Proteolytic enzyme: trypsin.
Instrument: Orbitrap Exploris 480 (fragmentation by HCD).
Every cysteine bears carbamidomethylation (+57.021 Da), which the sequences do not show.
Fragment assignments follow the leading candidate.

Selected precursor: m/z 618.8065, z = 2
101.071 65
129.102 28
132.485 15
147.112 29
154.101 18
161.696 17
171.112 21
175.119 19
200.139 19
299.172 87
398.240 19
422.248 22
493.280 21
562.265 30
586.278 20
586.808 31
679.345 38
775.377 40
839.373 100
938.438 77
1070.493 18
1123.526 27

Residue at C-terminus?
K (lysine).

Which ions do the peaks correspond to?
imm. Q (101.07), y1-H2O (129.10), y1 (147.11), b2 (171.11), b3 (299.17), b4 (398.24), y3 (422.25), y4 (493.28), y10^2+ (562.27), parent-CH4SO^2+ (586.81), y6 (679.35), y7-CH4SO (775.38), y7 (839.37), y8 (938.44), y10 (1123.53)

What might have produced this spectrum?
IGQVCADAM(+15.99)KK (0.99)

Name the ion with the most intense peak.
m/z 839.373, ion y7, the last 7 residues (CADAMKK), charge 1+.

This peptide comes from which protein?
Biotin carboxylase (accC1, Q1MHI3, Rhizobium johnstonii), residues 257 to 267; it is shared, with other genes numbering 5.